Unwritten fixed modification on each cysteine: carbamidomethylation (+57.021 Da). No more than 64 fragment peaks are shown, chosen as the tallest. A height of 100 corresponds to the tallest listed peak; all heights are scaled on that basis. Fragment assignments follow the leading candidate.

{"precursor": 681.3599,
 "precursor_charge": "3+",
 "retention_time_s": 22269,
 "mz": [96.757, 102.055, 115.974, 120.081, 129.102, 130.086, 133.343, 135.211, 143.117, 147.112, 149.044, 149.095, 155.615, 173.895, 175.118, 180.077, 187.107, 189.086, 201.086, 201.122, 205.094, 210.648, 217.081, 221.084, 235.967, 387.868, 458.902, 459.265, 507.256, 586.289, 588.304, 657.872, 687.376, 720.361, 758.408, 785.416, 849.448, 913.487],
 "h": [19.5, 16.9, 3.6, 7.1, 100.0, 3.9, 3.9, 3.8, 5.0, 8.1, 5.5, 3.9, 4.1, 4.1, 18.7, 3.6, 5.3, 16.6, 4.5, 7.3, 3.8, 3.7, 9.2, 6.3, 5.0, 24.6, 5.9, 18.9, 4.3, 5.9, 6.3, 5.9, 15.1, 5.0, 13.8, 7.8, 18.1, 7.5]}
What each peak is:
175.118: y1 +R
459.265: y4 +GLN
588.304: y5 +E
687.376: y6 +V
758.408: y7 +A
785.416: y14^2
849.448: y15^2 +Q
913.487: y16^2 +K
217.081: b2 +SE
586.289: b10^2
189.086: a2
102.055: immonium E
Candidates:
1. SEKQNLDRAEIAVEGLNR - 99%
Molecular formula: C84H144N28O31 | Calculated mass: 2041.0552 Da | Backbone bonds with an ion: 9 of 17 | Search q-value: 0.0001

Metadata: Sample: Trichoplax sp. H2. Recorded for this sample: material: whole animals. Proteins were subjected to digestion with trypsin. Fragmentation by HCD; spectra measured on Q Exactive.